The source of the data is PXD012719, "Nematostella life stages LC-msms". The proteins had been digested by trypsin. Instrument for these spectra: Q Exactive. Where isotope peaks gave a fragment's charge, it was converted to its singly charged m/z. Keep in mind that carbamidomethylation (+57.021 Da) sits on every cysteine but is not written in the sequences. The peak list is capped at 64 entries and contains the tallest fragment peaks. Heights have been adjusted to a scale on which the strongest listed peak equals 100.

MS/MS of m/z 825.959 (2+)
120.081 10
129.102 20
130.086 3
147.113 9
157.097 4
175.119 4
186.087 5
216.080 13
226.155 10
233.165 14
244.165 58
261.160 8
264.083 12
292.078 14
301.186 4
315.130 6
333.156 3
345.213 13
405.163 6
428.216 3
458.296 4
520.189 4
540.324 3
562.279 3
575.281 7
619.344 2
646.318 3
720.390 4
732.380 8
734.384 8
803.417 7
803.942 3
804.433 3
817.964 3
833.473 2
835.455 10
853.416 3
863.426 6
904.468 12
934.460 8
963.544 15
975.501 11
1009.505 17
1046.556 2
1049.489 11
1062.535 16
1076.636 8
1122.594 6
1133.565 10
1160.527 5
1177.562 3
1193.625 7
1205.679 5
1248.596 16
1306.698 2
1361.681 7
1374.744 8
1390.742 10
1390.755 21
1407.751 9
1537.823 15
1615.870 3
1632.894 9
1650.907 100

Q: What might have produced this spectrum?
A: LFGQELKFTEITPK
ID confidence: 99%
Alternative assignments: n/a

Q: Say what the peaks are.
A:
* 120.081 = immonium F
* 129.102 = y_1-18
* 130.086 = y_1-17
* 147.113 = y_1
* 226.155 = y_2-18
* 233.165 = a_2
* 244.165 = y_2
* 261.160 = b_2
* 315.130 = int. GQE
* 333.156 = int. FGQ
* 345.213 = y_3
* 428.216 = int. GQEL
* 458.296 = y_4
* 575.281 = b_5
* 835.455 = y_7
* 1046.556 = b_9-18
* 1076.636 = y_9
* 1193.625 = b_10
* 1205.679 = y_10
* 1306.698 = b_11
* 1390.755 = y_12
* 1407.751 = b_12
* 1537.823 = y_13
* 1650.907 = precursor

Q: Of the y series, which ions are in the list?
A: y1, y2, y3, y4, y7, y9, y10, y12 and y13.

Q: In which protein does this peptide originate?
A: Vitellogenin (NEMVEDRAFT_v1g205229, A7S177), residues 845 to 858.